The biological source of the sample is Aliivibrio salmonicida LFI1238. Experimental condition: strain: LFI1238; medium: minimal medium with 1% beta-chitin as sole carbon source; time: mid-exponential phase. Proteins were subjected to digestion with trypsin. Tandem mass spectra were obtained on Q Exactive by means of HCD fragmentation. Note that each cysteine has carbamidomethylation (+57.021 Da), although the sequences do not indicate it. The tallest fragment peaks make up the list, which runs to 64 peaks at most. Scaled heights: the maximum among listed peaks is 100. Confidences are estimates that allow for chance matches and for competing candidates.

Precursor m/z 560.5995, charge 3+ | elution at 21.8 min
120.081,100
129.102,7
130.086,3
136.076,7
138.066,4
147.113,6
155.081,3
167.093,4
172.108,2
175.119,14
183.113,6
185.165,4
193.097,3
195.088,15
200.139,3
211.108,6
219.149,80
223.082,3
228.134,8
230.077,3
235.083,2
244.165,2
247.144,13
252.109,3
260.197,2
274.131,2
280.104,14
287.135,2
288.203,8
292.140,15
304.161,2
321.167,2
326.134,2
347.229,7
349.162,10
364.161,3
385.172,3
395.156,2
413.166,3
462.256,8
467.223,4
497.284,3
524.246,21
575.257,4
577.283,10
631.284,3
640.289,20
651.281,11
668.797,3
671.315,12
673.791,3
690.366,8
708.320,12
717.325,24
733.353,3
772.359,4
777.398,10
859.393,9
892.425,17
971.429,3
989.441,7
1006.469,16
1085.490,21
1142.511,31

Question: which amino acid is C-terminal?
Arginine [R].

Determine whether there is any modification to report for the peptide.
Modifications to report: none.

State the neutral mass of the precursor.
Result 1678.777 Da; calc: (m/z − 1.00728) × 3.

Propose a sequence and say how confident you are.
FVPGHGPESTFGYER, 0.99

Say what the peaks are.
120.08 is imm(F) | 136.08 is imm(Y) | 155.08 is internal-PG | 167.09 is internal-GH-CO | 175.12 is y1 | 195.09 is internal-GH | 219.15 is a2 | 247.14 is b2 | 252.11 is internal-GHG | 287.14 is y2-NH3 | 292.14 is internal-PGH | 304.16 is y2 | 349.16 is internal-PGHG | 467.22 is y3 | 524.25 is y4 | 575.26 is internal-PGHGPE | 577.28 is b6-H2O | 631.28 is y11-H2O 2+ | 640.29 is y11 2+ | 668.80 is y12 2+ | 671.32 is y5 | 708.32 is y13-H2O 2+ | 717.33 is y13 2+ | 772.36 is y6 | 859.39 is y7 | 1085.49 is y9 | 1142.51 is y10